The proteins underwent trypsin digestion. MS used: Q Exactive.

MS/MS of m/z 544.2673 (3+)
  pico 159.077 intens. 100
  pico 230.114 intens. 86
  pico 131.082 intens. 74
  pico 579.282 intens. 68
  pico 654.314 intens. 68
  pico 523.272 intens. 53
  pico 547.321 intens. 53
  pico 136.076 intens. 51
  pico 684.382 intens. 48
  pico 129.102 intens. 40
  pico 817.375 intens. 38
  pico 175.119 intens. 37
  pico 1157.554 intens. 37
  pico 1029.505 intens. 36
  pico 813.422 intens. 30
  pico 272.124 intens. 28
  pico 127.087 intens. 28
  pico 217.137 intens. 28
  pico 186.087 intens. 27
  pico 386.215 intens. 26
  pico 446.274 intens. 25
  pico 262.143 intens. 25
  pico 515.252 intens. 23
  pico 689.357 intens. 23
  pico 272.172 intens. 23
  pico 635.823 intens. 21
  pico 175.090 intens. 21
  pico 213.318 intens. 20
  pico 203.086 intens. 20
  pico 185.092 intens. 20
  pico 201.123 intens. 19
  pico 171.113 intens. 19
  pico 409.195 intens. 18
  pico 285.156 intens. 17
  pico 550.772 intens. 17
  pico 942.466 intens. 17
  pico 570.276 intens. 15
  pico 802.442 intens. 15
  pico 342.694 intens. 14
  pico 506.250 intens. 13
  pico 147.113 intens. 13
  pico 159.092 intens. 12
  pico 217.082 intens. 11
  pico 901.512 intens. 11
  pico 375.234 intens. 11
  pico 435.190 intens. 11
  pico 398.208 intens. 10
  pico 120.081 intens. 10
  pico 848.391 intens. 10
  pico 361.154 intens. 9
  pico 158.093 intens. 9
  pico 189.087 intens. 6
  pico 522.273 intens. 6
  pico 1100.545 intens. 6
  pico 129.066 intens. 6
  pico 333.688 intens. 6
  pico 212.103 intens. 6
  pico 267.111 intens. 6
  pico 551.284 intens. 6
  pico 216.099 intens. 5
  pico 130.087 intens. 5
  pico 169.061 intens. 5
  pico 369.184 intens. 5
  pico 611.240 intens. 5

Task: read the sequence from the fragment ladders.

For the precursor at m/z 544.2673 in charge state 3+, the neutral mass is 1629.780 Da.

y series, C-terminal residue first, counted from water plus a proton (19.018):
y1 175.119: +156.101 = R
y3 375.234: +200.115 = possibly L/I + S, or T + V
y4 446.274: +71.040 = A
y5 547.321: +101.047 = T
y6 684.382: +137.061 = H
y7 813.422: +129.040 = E
y8 942.466: +129.044 = E
y9 1029.505: +87.039 = S
y10 1100.545: +71.040 = A
y11 1157.554: +57.009 = G
From: last y ion; to: whole peptide (MH+); difference: 473.23 = a stretch that the mass alone does not identify

The b-ion series, read from the N-terminus, with a start of 1.007 (one proton):
b2 159.077: +158.070 = possibly A + S, or G + T
b3 230.114: +71.037 = A
b4 361.154: +131.040 = M

Given the precursor mass, the b ion at 361.154 and the y ion at 1157.554 break bonds that are 113.09 apart: L/I

Reading, N- to C-terminus: <gap 158.070>AMLGASEEHTA<gap 200.115>R (unresolved stretches are given as masses). Any L could be I.

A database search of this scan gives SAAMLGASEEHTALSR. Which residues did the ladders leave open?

The gap of 158.070 is SA, calculated 158.069.
The gap of 200.115 is LS, calculated 200.116.
The peptide's calculated mass is 1629.778 Da.

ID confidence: firm, 99%
Interpreted peaks:
| m/z | ion |
|---|---|
| 129.066 | int GA |
| 131.082 | a2 |
| 158.093 | y1-17 |
| 159.077 | b2 |
| 171.113 | int LG |
| 175.090 | int AM-28 |
| 175.119 | y1 |
| 189.087 | int SE-28 |
| 201.123 | int LS |
| 203.086 | int AM |
| 212.103 | b3-18 |
| 216.099 | int GAS |
| 217.082 | int SE |
| 230.114 | b3 |
| 267.111 | int EH |
| 333.688 | y6-18^2 |
| 342.694 | y6^2 |
| 361.154 | b4 |
| 375.234 | y3 |
| 398.208 | y7-18^2 |
| 446.274 | y4 |
| 506.250 | y9-18^2 |
| 515.252 | y9^2 |
| 547.321 | y5 |
| 550.772 | y10^2 |
| 570.276 | y11-18^2 |
| 579.282 | y11^2 |
| 635.823 | y12^2 |
| 684.382 | y6 |
| 813.422 | y7 |
| 942.466 | y8 |
| 1029.505 | y9 |
| 1100.545 | y10 |
| 1157.554 | y11 |